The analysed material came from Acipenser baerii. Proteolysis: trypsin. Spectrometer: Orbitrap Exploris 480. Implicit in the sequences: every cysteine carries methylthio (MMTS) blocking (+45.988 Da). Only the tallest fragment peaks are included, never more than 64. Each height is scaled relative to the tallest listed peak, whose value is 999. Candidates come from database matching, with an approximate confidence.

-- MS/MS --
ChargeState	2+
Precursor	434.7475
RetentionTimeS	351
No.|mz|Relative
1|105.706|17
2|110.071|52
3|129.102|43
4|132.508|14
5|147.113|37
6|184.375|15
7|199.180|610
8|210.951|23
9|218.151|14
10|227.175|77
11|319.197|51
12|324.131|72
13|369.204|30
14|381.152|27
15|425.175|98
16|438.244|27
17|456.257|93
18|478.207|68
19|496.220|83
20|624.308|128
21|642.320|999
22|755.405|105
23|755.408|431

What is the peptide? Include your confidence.
IIGEHTAK
Confidence in the match: 0.99

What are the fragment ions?
* 147.113 = y1+
* 218.151 = y2+
* 319.197 = y3+
* 456.257 = y4+
* 642.320 = y6+
* 755.405 = y7+
* 227.175 = b2+
* 129.102 = y1-H2O+
* 438.244 = y4-H2O+
* 624.308 = y6-H2O+
* 369.204 = y7-H2O++
* 199.180 = a2+
* 324.131 = int(GEH)
* 110.071 = immonium H

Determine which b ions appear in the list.
b2.

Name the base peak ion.
The signal at m/z 642.320 is annotated y6+: the last 6 residues (GEHTAK), charge 1+.

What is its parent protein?
Guanylate cyclase (EOD39_8564, A0A662YZ26, Acipenser ruthenus), residues 2262 to 2269 (other genes whose proteins hold it: 1).

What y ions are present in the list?
y1, y2, y3, y4, y6 and y7.